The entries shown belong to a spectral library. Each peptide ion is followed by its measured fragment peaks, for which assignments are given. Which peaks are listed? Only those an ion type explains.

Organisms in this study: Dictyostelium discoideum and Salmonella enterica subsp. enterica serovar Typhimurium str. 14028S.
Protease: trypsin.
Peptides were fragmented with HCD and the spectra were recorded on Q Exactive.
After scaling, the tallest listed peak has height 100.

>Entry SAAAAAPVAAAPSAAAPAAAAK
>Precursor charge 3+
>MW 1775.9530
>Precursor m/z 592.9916
mz 115.09 abund 11 <int. AA-CO>
mz 129.10 abund 19 <y1-H2O>
mz 131.08 abund 37 <a2>
mz 143.08 abund 13 <int. AA>
mz 147.11 abund 20 <y1>
mz 157.10 abund 15 <int. PS-CO>
mz 159.08 abund 60 <b2>
mz 169.10 abund 17 <int. AP>
mz 169.13 abund 21 <int. PV-CO>
mz 185.09 abund 29 <int. PS>
mz 197.13 abund 17 <int. PV>
mz 212.10 abund 12 <b3-H2O>
mz 214.12 abund 22 <int. AAA>
mz 230.11 abund 46 <b3>
mz 238.12 abund 18 <int. APS-H2O>
mz 240.13 abund 19 <int. AAP>
mz 256.13 abund 15 <int. APS>
mz 268.16 abund 32 <int. APV>
mz 283.14 abund 17 <b4-H2O>
mz 285.15 abund 13 <int. AAAA>
mz 301.15 abund 20 <b4>
mz 311.17 abund 19 <int. AAAP>
mz 327.17 abund 21 <int. AAPS>
mz 339.20 abund 41 <int. AAPV>
mz 354.18 abund 29 <b5-H2O>
mz 372.19 abund 21 <b5>
mz 398.20 abund 21 <int. PSAAA>
mz 410.24 abund 36 <int. PVAAA>
mz 425.21 abund 23 <b6-H2O>
mz 443.22 abund 24 <b6>
mz 463.26 abund 52 <y11^2+>
mz 528.31 abund 73 <y6>
mz 540.28 abund 11 <b7>
mz 599.35 abund 30 <y7>
mz 639.34 abund 22 <b8>
mz 670.39 abund 29 <y8>
mz 710.38 abund 25 <b9>
mz 741.42 abund 28 <y9>
mz 828.46 abund 33 <y10>
mz 925.51 abund 100 <y11>
mz 996.55 abund 12 <y12>
Match confidence: almost certain

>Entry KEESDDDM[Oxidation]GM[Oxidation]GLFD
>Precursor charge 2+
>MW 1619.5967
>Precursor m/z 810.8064
mz 120.08 abund 100 <Imm-F>
mz 205.06 abund 5 <int. M[Oxidation]G>
mz 240.13 abund 4 <b2-H2O>
mz 262.09 abund 3 <int. GM[Oxidation]G>
mz 281.11 abund 59 <y2>
mz 387.19 abund 3 <b3>
mz 483.67 abund 3 <b8^2+>
mz 503.18 abund 4 <b9-H2O^2+>
mz 512.18 abund 5 <b9^2+>
mz 576.69 abund 6 <b10-H2O^2+>
mz 585.70 abund 10 <b10^2+>
mz 605.20 abund 11 <b11-H2O^2+>
mz 614.21 abund 13 <b11^2+>
mz 704.28 abund 4 <b6>
mz 1163.40 abund 10 <b11-CH4SO>
mz 1227.39 abund 15 <b11>
mz 1340.48 abund 10 <b12>
Match confidence: almost certain

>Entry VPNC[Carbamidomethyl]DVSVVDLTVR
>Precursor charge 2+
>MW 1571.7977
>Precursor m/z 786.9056
mz 169.13 abund 26 <a2>
mz 173.13 abund 6 <int. TV-CO>
mz 175.12 abund 20 <y1>
mz 184.11 abund 7 <int. PN-CO>
mz 197.13 abund 19 <b2>
mz 201.12 abund 6 <int. TV>
mz 212.10 abund 39 <int. PN>
mz 274.19 abund 6 <y2>
mz 275.08 abund 13 <int. NC[Carbamidomethyl]>
mz 276.06 abund 5 <int. C[Carbamidomethyl]D>
mz 294.15 abund 5 <b3-NH3>
mz 311.17 abund 10 <b3>
mz 372.13 abund 17 <int. PNC[Carbamidomethyl]>
mz 375.23 abund 11 <y3>
mz 390.11 abund 10 <int. NC[Carbamidomethyl]D>
mz 443.21 abund 4 <a4>
mz 471.20 abund 4 <b4>
mz 487.16 abund 35 <int. PNC[Carbamidomethyl]D>
mz 488.32 abund 46 <y4>
mz 489.18 abund 5 <int. NC[Carbamidomethyl]DV>
mz 558.23 abund 7 <a5>
mz 569.20 abund 9 <b5-NH3>
mz 586.23 abund 32 <b5>
mz 603.34 abund 26 <y5>
mz 657.30 abund 7 <a6>
mz 673.26 abund 4 <int. PNC[Carbamidomethyl]DVS>
mz 685.29 abund 7 <b6>
mz 702.41 abund 45 <y6>
mz 728.37 abund 5 <y13-H2O^2+>
mz 728.86 abund 7 <y13-NH3^2+>
mz 737.37 abund 98 <y13^2+>
mz 754.32 abund 6 <b7-H2O>
mz 772.33 abund 5 <b7>
mz 778.39 abund 14 <precursor-NH3^2+>
mz 801.48 abund 24 <y7>
mz 854.37 abund 4 <b8-NH3>
mz 888.51 abund 100 <y8>
mz 987.58 abund 39 <y9>
mz 1102.60 abund 41 <y10>
mz 1262.63 abund 43 <y11>
mz 1359.65 abund 8 <y12-NH3>
mz 1376.68 abund 42 <y12>
mz 1473.73 abund 4 <y13>
Match confidence: almost certain

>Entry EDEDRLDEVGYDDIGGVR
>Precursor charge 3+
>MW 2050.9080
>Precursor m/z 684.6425
mz 102.05 abund 20 <a1>
mz 136.08 abund 100 <Imm-Y>
mz 175.12 abund 21 <y1>
mz 193.10 abund 29 <int. GY-CO>
mz 201.12 abund 10 <int. LD-CO>
mz 221.09 abund 13 <int. GY>
mz 227.07 abund 7 <b2-H2O>
mz 229.12 abund 11 <int. LD>
mz 245.08 abund 9 <b2>
mz 279.10 abund 4 <int. YD>
mz 331.21 abund 10 <y3>
mz 336.12 abund 8 <int. GYD>
mz 371.20 abund 4 <y4-NH3>
mz 388.23 abund 64 <y4>
mz 451.14 abund 8 <int. GYDD>
mz 501.31 abund 47 <y5>
mz 616.34 abund 43 <y6>
mz 627.23 abund 8 <b5-H2O>
mz 713.35 abund 5 <y7-H2O>
mz 731.36 abund 74 <y7>
mz 740.31 abund 8 <b6-H2O>
mz 758.33 abund 8 <b6>
mz 855.34 abund 21 <b7-H2O>
mz 856.34 abund 8 <b7-NH3>
mz 873.35 abund 18 <b7>
mz 894.43 abund 23 <y8>
mz 951.45 abund 68 <y9>
mz 961.93 abund 9 <y17^2+>
mz 984.39 abund 35 <b8-H2O>
mz 1002.40 abund 50 <b8>
mz 1083.44 abund 10 <b9-H2O>
mz 1140.48 abund 12 <b10-H2O>
mz 1158.49 abund 23 <b10>
Match confidence: almost certain